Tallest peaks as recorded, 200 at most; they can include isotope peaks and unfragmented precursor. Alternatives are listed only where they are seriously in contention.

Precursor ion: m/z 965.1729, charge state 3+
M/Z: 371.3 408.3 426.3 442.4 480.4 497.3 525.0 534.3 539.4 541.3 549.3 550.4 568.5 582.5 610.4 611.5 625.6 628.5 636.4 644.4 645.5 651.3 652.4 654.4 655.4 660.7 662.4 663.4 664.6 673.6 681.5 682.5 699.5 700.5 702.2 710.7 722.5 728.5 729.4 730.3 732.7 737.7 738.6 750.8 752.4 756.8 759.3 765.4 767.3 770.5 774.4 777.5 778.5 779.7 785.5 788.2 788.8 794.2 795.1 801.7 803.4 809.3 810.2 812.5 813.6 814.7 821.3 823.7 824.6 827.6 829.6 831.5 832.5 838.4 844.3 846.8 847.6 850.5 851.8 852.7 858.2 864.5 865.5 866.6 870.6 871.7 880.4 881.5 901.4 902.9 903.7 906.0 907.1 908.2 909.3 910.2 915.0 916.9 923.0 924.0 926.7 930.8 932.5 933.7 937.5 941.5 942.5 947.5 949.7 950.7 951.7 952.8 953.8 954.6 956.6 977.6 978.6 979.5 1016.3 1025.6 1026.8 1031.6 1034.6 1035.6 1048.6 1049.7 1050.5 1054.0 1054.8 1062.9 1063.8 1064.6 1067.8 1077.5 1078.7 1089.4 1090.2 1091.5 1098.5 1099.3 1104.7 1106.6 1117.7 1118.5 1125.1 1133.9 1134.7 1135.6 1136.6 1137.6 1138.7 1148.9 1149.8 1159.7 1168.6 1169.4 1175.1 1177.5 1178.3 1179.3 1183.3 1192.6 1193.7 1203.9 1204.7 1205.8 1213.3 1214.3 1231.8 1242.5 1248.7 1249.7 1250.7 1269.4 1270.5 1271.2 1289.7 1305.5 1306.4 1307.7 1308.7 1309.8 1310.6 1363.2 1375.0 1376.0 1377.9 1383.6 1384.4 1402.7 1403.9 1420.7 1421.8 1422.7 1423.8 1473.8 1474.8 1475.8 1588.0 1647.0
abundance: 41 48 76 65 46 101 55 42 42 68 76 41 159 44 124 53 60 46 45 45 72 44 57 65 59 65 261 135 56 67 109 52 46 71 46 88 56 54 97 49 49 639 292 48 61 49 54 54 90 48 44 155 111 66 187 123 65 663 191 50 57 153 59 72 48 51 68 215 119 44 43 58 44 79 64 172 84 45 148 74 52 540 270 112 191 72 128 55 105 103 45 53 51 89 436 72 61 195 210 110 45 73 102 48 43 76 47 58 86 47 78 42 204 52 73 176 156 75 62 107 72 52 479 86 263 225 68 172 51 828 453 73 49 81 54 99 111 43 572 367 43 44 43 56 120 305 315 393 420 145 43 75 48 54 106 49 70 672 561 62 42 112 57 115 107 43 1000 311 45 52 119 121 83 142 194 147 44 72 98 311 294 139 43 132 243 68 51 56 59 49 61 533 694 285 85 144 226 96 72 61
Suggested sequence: VADALASAAGHLDDLPGALSALSDLH(cam)AHK
Confidence in the match: 45%
Alternatives: VADALASAAGHLDDLPGALSALSDLHAH(cam)K [40%]; anything else [15%]
Localization is not certain.
Organism: Mus musculus | Measured neutral mass: 2892.497 Da
Marked peaks (first sequence): y4 = 549.3, y5 = 662.4, y6 = 777.5, y7 = 864.5, y8 = 977.6, y9 = 1048.6, y10 = 1135.6, y11 = 1248.7, y14 = 1473.8, y14++ = 737.7, y15++ = 794.2, y17++ = 909.3, y20++ = 1062.9, y21++ = 1098.5, y22++ = 1133.9, y23++ = 1177.5, y25++ = 1269.4, y28+++ = 932.5, b6 = 541.3, b9 = 770.5, b12 = 1077.5, b13 = 1192.6, b14 = 1307.7, b15 = 1420.7, b17++ = 788.2, b18++ = 823.7, b19++ = 880.4, b26++ = 1270.5, b7-H2O = 610.4, b9-H2O = 752.4, b7-H2O 13C = 611.5, y5 13C = 663.4, y7 13C = 865.5, b12 13C = 1078.7, b13 13C = 1193.7, b14 13C = 1308.7

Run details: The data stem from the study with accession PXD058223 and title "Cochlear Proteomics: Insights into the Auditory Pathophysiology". Biological source: Mus musculus. Sample conditions: strain: BALB/c; material: cochlea. Proteins were subjected to digestion with trypsin. Instrument and fragmentation method: LTQ Orbitrap Velos, CID. Fragments were measured at unit resolution, so match them within 0.5 m/z.